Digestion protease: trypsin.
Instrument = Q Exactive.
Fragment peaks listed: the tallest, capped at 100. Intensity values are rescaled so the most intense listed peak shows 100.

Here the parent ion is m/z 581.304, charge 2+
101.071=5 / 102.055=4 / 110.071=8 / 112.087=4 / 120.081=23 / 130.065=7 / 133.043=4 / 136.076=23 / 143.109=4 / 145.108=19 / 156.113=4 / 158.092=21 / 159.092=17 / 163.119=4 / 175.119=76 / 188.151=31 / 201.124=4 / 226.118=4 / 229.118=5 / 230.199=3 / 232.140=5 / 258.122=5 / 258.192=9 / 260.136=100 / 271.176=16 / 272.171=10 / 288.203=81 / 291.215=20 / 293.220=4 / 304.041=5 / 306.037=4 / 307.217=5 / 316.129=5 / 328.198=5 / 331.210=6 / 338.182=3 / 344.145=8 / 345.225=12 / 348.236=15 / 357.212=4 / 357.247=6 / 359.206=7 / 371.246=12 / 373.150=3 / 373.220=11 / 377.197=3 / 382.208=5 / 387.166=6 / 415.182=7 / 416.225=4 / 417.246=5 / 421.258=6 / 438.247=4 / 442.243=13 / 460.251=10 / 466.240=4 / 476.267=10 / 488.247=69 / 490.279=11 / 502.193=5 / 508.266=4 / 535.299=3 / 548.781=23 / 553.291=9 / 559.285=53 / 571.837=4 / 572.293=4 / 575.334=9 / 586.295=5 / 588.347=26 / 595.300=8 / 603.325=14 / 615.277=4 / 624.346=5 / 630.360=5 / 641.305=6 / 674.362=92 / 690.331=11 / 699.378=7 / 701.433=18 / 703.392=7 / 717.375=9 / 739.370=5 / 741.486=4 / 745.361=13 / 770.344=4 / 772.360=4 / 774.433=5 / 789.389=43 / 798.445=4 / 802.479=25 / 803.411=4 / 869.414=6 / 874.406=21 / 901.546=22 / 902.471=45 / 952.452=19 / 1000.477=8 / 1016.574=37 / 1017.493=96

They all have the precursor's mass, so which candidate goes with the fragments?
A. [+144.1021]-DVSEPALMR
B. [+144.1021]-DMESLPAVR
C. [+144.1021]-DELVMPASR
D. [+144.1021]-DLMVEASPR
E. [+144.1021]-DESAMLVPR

D, which is [+144.1021]-DLMVEASPR. The matched b and y ions number 6 for A, 4 for B, 3 for C, 10 for D and 5 for E.

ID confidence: 90%
Alternative assignments: [+144.1021]-DLMVAESPR, 5%
Identified fragments (top candidate): b1 260.136 | y1 175.119 | y5 559.285 | y8 902.471 | y7 789.389 | y1-NH3 158.092 | cleaved tag 145.108 | b4 603.325 | a2 345.225 | b2 373.220 | a3 476.267 | y2 272.171 | a4 575.334 | y3 359.206 | a1 232.140 | R-NH3 immonium 112.087 | E immonium 102.055 | y7-NH3 772.360 | b6 803.411 | precursor-H2O 2+ 572.293